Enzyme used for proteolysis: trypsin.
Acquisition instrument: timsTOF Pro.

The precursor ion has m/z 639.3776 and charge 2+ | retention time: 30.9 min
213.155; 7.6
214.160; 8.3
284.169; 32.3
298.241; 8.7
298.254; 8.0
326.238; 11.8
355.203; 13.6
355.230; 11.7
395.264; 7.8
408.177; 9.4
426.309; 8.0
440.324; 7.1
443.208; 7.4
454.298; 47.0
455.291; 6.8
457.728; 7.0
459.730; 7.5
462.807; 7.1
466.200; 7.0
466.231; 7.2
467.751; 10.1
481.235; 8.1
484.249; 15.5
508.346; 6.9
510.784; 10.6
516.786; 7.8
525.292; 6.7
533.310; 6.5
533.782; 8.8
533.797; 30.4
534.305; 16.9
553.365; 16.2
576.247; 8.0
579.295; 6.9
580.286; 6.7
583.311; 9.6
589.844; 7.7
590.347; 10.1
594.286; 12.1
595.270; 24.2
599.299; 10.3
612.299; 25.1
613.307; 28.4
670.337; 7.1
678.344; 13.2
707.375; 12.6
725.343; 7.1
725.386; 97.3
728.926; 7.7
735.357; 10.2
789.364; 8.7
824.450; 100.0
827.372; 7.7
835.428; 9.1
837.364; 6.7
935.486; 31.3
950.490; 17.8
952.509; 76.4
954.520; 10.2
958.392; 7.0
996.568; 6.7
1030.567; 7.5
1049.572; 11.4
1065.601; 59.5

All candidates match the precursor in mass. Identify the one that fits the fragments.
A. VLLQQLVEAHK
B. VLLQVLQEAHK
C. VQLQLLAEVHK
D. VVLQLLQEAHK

B, peptide VLLQVLQEAHK. Matching b and y ions: 11 for A, 13 for B, 3 for C and 7 for D.

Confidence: secure
Identified fragments:
m/z 284.169: y2 +HK
m/z 355.203: y3 +A
m/z 484.249: y4 +E
m/z 612.299: y5 +Q
m/z 725.386: y6 +L
m/z 824.450: y7 +V
m/z 952.509: y8 +Q
m/z 1065.601: y9 +L
m/z 533.310: y9²⁺
m/z 589.844: y10²⁺ +L
m/z 213.155: b2 +VL
m/z 326.238: b3 +L
m/z 454.298: b4 +Q
m/z 553.365: b5 +V
m/z 466.231: y4-H2O
m/z 594.286: y5-H2O
m/z 595.270: y5-NH3
m/z 707.375: y6-H2O
m/z 935.486: y8-NH3
m/z 467.751: y8-H2O²⁺
m/z 298.254: a3
m/z 355.230: internal LLQ
m/z 466.200: internal QEAH
m/z 590.347: y10²⁺+i